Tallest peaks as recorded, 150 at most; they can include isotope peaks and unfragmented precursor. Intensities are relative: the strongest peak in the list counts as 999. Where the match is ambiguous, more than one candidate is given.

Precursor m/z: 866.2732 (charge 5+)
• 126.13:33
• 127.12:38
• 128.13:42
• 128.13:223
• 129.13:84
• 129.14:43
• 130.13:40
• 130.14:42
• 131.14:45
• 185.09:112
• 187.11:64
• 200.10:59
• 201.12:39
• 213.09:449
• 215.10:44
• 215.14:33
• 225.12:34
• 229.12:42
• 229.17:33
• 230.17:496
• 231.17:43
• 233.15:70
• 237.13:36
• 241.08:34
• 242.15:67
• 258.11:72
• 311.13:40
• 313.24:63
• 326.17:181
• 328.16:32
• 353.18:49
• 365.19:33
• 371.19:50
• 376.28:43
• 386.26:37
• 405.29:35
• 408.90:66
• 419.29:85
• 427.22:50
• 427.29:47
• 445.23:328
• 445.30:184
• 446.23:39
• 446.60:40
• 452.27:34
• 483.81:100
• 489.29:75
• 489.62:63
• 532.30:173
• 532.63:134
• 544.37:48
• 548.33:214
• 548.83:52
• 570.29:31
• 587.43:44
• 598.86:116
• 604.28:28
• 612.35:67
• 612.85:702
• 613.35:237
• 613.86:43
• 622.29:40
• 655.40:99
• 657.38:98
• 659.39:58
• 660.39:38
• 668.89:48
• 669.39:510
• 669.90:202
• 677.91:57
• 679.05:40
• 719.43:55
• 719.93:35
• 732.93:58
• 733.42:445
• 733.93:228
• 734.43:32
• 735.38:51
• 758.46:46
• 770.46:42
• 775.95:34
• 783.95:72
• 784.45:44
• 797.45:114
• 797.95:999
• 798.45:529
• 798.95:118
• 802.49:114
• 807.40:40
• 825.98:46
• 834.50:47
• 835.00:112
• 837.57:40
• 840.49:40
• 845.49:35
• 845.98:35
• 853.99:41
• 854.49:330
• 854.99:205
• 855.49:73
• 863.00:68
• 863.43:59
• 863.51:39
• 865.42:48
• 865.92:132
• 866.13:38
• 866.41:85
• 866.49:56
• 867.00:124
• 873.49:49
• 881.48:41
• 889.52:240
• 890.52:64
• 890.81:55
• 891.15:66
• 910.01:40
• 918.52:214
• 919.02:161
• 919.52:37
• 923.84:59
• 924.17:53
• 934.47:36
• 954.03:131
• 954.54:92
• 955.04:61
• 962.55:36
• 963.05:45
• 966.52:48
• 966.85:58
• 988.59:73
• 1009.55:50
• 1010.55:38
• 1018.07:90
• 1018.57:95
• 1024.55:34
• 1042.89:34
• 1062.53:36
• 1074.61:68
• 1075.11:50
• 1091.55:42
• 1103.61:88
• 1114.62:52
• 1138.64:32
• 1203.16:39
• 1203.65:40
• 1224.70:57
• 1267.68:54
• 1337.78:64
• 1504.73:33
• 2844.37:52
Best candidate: [TMT6plex]-K[TMT6plex]LHEEEIQELQAQIQEQHVQIDVDVSK[TMT6plex]PDLT (very strong)
Modifications: a TMT 6/10/11-plex tag on the N-terminus, a TMT 6/10/11-plex tag on K1 and a TMT 6/10/11-plex tag on K27 | Theoretical neutral mass: 4326.3316 Da | Mass error: -0.5 ppm | Share of listed intensity explained: 79% | Bonds covered: 24 of 30 | Protein: Vimentin (VIM, P08670) | Protein positions: 236-266 | Protein's organism: Homo sapiens | Observed mass: 4326.330 Da | Peptide ends: one end was not made by the enzyme | Residues whose order the peaks leave open: L2-H3, Q17-H18, I21-V23, P28-D29, L30-T31
Interpreted peaks:
126.13,tag reporter
127.12,tag reporter
128.13,tag reporter
128.13,tag reporter
129.13,tag reporter
129.14,tag reporter
130.13,tag reporter
130.14,tag reporter
131.14,tag reporter
185.09,PD-CO internal
187.11,VS internal
200.10,QA internal
201.12,ID-CO internal
213.09,PD internal
215.10,DV internal
215.14,y2-H2O
229.12,ID internal
230.17,cleaved tag
231.17,cleaved tag M+1
233.15,y2
237.13,HV internal
242.15,IQ internal
258.11,QE internal
326.17,PDL internal
328.16,QAQ internal
353.18,EIQ-H2O internal
365.19,QHV internal
371.19,EIQ internal
408.90,b6 3+
419.29,b3 2+
427.22,y4-H2O
427.29,SK[TMT6plex]-H2O internal
445.23,y4
445.30,SK[TMT6plex] internal
446.23,y4 M+1
446.60,b7 3+
483.81,b4 2+
489.29,b8 3+
489.62,b8 3+ M+1
532.30,b9 3+
532.63,b9 3+ M+1
544.37,VSK[TMT6plex] internal
548.33,b5 2+
548.83,b5 2+ M+1
587.43,b1
612.85,b6 2+
613.35,b6 2+ M+1
613.86,b6 2+ M+2
657.38,SK[TMT6plex]PD internal
659.39,DVSK[TMT6plex] internal
660.39,DVSK[TMT6plex] internal M+1
669.39,b7 2+
669.90,b7 2+ M+1
679.05,b13 3+
733.42,b8 2+
733.93,b8 2+ M+1
734.43,b8 2+ M+2
797.95,b9 2+
798.45,b9 2+ M+1
798.95,b9 2+ M+2
802.49,y5
837.57,b3
845.49,b10-H2O 2+
854.49,b10 2+
854.99,b10 2+ M+1
855.49,b10 2+ M+2
889.52,y6
890.52,y6 M+1
890.81,b18 3+
891.15,b18 3+ M+1
910.01,b11-NH3 2+
918.52,b11 2+
919.02,b11 2+ M+1
919.52,b11 2+ M+2
923.84,b19 3+
924.17,b19 3+ M+1
954.03,b12 2+
954.54,b12 2+ M+1
955.04,b12 2+ M+2
966.52,b20 3+
966.85,b20 3+ M+1
988.59,y7
1009.55,b13-NH3 2+
1018.07,b13 2+
1018.57,b13 2+ M+1
1074.61,b14 2+
1075.11,b14 2+ M+1
1103.61,y8
1138.64,b15 2+
1203.16,b16 2+
1203.65,b16 2+ M+1
1224.70,b6
1337.78,b7

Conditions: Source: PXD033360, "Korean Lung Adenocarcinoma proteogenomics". The sample was taken from Homo sapiens. Proteogenomic study of lung adenocarcinoma in never-smokers lacking EGFR and ALK alterations, integrating genome, transcriptome and TMT-based proteome and phosphoproteome of tumors and adjacent normal tissue. Tumors were classified into proliferation, immune, angiogenesis and metabolism subgroups with distinct outcomes. Each run is one high-pH fraction of a TMT 10-plex set mixing several patients' samples. Digested with trypsin. Instrument: Q Exactive; fragmentation: HCD.